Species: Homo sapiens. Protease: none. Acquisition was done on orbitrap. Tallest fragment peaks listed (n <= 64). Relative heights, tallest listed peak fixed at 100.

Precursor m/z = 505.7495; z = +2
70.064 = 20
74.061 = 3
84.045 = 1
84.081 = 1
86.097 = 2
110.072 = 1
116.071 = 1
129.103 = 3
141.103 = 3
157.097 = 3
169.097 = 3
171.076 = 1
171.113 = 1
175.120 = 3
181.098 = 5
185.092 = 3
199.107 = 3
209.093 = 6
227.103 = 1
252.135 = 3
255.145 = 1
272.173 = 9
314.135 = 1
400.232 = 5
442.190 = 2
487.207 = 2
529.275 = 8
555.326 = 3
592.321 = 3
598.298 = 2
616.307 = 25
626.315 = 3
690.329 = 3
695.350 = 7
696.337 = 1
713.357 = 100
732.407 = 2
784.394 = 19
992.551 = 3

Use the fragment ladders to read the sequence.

The precursor sits at m/z 505.7495 with charge 2+, so the neutral mass is 1009.484 Da.

y ladder, starting at 19.018 for water plus a proton, read from the C-terminus:
y1 175.120: +156.102 = R
y2 272.173: +97.053 = P
y3 400.232: +128.059 = Q
y4 529.275: +129.043 = E
y5 616.307: +87.032 = S
y6 713.357: +97.050 = P
y7 784.394: +71.037 = A
MH+ exceeds the last y ion by 226.10, corresponding to a gap (could be E + P, in either order)

Reading, N- to C-terminus: {226.10}APSEQPR (unresolved stretches are given as masses).

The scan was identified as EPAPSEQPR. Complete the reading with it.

The gap of 226.10 is EP, calculated 226.095.
The peptide's calculated mass is 1009.483 Da.

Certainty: 99%
What each peak is: 70.06 = immonium P; 84.05 = immonium E-H2O; 141.10 = PA-CO internal; 157.10 = PS-CO internal; 169.10 = PA internal; 175.12 = y(1); 185.09 = PS internal; 199.11 = a(2); 209.09 = b(2)-H2O; 227.10 = b(2); 255.15 = y(2)-NH3; 272.17 = y(2); 314.14 = PSE internal; 400.23 = y(3); 529.28 = y(4); 598.30 = y(5)-H2O; 616.31 = y(5); 695.35 = y(6)-H2O; 696.34 = y(6)-NH3; 713.36 = y(6); 784.39 = y(7)